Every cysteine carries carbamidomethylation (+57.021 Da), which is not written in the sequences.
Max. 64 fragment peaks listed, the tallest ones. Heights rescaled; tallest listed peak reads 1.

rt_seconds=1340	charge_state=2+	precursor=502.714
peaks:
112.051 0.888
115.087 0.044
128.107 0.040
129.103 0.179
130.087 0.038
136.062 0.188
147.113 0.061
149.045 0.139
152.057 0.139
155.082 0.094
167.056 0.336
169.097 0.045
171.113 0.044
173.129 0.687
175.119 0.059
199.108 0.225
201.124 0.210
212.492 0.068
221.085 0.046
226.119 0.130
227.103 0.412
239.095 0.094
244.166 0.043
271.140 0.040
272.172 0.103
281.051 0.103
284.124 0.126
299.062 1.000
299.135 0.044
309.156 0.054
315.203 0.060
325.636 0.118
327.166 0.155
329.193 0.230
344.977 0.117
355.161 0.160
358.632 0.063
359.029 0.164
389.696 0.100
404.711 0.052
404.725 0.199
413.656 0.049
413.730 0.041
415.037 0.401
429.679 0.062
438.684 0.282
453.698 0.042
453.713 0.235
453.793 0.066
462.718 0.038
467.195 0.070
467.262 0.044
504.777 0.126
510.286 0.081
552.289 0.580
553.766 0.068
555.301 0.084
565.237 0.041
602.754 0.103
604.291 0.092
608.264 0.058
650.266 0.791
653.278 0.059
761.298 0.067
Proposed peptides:
- AGPEPGS[Phospho]PGR (prob. 99%)
PTMs: phosphorylation on S7
Monoisotopic mass: 1003.4124 Da
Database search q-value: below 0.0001
Species: Homo sapiens
Measured neutral mass: 1003.413 Da
Order taken from the database: P5-S7, P8-G9
Identified fragments: y1 (175.119); y3 (329.193); y6 (650.266); y6 2+ (325.636); y8 2+ (438.684); y9 2+ (467.195); b3 (226.119); b4 (355.161); y6-H3PO4 (552.289); y7-H2O (761.298); y8-H3PO4 2+ (389.696); y8-H2O 2+ (429.679); a4 (327.166); int GPE (284.124)

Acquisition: The sample was obtained from Homo sapiens. Conditions of this sample: material: brain tissue, entorhinal cortex; clinical group: Alzheimer's disease (Braak stage III-IV); extract: Fe(III)-IMAC phosphopeptide enrichment. The enzyme used for digestion was trypsin. How were the spectra acquired? On Q Exactive HF, using HCD.